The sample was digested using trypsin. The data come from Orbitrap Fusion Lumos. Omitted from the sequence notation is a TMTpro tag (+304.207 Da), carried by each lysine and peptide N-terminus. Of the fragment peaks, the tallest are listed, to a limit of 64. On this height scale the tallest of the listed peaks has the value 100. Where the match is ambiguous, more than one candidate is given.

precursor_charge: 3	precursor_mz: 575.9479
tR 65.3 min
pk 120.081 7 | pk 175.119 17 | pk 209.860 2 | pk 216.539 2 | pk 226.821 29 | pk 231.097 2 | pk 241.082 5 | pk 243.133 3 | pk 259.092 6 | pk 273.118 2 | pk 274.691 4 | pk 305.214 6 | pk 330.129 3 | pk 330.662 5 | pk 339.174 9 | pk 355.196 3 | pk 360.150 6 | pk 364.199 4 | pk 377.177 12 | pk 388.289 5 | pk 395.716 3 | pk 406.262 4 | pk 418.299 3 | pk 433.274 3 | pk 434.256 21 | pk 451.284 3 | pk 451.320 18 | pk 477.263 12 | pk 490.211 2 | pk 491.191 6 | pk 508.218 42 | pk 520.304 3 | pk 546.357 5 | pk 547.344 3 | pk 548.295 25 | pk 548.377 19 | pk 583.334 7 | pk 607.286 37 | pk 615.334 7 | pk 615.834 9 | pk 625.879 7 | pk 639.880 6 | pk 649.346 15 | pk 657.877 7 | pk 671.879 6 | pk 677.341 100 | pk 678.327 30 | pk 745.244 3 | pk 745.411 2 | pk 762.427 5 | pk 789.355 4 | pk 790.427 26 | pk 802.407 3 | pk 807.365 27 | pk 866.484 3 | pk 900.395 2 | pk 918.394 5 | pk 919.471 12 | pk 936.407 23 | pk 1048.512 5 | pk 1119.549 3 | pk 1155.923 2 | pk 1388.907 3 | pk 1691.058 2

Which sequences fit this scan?
ENELEEAVMSDR
Reliability: 99%
Other contenders: none close

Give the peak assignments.
175.119 → y1 +R
377.177 → y3 +SD
508.218 → y4 +M
607.286 → y5 +V
678.327 → y6 +A
807.365 → y7 +E
936.407 → y8 +E
434.256 → b1 +E
548.295 → b2 +N
677.341 → b3 +E
790.427 → b4 +L
919.471 → b5 +E
1048.512 → b6 +E
1119.549 → b7 +A
273.118 → y2-NH3
360.150 → y3-NH3
490.211 → y4-H2O
491.191 → y4-NH3
330.662 → y6-H2O^2
789.355 → y7-H2O
918.394 → y8-H2O
406.262 → a1
520.304 → a2
649.346 → a3
762.427 → a4
231.097 → EE-CO internal
241.082 → EE-H2O internal
243.133 → EL internal
259.092 → EE internal
330.129 → EEA internal
305.214 → tag ion